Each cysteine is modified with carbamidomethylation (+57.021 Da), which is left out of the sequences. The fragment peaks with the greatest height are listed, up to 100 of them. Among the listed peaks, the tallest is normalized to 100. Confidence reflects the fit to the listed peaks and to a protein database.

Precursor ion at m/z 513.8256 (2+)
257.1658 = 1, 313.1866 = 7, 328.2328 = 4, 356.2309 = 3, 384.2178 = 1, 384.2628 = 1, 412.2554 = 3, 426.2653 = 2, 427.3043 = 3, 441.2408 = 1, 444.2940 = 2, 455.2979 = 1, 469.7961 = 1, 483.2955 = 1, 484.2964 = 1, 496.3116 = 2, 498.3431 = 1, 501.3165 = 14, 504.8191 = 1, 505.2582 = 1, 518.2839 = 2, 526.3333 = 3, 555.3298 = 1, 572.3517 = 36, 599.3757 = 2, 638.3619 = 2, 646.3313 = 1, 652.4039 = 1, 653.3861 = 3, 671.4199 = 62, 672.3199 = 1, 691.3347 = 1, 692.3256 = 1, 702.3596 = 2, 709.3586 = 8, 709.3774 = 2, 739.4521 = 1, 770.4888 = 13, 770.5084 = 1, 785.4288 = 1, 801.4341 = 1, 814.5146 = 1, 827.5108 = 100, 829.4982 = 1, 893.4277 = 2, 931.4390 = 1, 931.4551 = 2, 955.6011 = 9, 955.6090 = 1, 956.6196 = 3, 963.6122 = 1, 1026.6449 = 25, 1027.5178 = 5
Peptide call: AKGVVAGGVLR
Match confidence: 0.99
Other candidates: none
Modifications: none
Calculated monoisotopic mass: 1025.6346 Da
Precursor mass error: +2.0 ppm
Intensity explained: 81%
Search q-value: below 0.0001
From protein: Large ribosomal subunit protein bL25 (rplY, A0A3M7TBM1)
Residues: 111-121
Organism: Chryseobacterium nematophagum
Labelled peaks: b3 = 257.17, a4 = 328.23, b4 = 356.23, internal KGVV = 384.26, a5 = 427.30, y4 = 444.29, b5 = 455.30, y10-NH3(2+) = 469.80, y5-NH3 = 484.30, a6 = 498.34, y5 = 501.32, prec-H2O(2+) = 504.82, b6 = 526.33, y6-NH3 = 555.33, y6 = 572.35, y7 = 671.42, b9 = 739.45, y8 = 770.49, y9 = 827.51, y10 = 955.60, prec = 1026.64

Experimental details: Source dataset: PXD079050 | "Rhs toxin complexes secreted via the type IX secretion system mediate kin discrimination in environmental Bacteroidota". The sample material stems from Chryseobacterium nematophagum. Experimental condition: material: culture supernatant (secreted proteins); time: overnight culture; extract: TCA precipitation. Digestion was done with trypsin. MS/MS acquired on timsTOF HT.